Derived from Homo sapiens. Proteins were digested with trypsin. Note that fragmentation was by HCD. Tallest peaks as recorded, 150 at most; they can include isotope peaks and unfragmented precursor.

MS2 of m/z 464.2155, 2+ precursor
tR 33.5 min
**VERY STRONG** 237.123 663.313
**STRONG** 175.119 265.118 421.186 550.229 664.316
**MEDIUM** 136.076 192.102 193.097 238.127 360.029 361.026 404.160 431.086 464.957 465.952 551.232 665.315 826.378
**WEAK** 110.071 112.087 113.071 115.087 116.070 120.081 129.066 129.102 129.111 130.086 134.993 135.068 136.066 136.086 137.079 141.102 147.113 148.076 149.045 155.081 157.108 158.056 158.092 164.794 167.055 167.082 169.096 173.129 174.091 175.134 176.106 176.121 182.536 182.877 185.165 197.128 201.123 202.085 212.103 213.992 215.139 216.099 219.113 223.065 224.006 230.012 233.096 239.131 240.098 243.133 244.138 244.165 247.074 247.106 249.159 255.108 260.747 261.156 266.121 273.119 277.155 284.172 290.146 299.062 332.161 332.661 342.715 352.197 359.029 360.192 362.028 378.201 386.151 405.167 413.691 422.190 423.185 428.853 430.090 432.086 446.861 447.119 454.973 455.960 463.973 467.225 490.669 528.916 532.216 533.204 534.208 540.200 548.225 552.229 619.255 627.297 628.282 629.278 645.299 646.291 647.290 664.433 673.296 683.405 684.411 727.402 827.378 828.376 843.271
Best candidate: TYLEMDR - near certain, 99%
Calculated monoisotopic mass: 926.4168 Da
Precursor error: -0.3 ppm
Explained intensity: 79%
From protein: WD repeat-containing protein 35 (WDR35, Q9P2L0)
Organism: Homo sapiens
Observed mass: 926.416 Da
Order not shown by the fragments: none
Peak labels:
175.12 → y1
290.15 → y2
421.19 → y3
550.23 → y4
663.31 → y5
332.16 → y5++
826.38 → y6
413.69 → y6++
265.12 → b2
378.20 → b3
157.11 → y1-H2O
158.09 → y1-NH3
273.12 → y2-NH3
404.16 → y3-NH3
532.22 → y4-H2O
533.20 → y4-NH3
645.30 → y5-H2O
646.29 → y5-NH3
247.11 → b2-H2O
360.19 → b3-H2O
237.12 → a2
215.14 → internal-LE-CO
243.13 → internal-LE
247.07 → internal-MD
249.16 → internal-YL-CO
277.16 → internal-YL
112.09 → imm(R-NH3)
136.08 → imm(Y)
137.08 → imm(Y) isotope
176.12 → y1 isotope
238.13 → a2 isotope
239.13 → a2 2nd isotope
244.14 → internal-LE isotope
266.12 → b2 isotope
405.17 → y3-NH3 isotope
422.19 → y3 isotope
534.21 → y4-NH3 isotope
551.23 → y4 isotope
647.29 → y5-NH3 isotope
664.32 → y5 isotope
665.32 → y5 2nd isotope
827.38 → y6 isotope
828.38 → y6 2nd isotope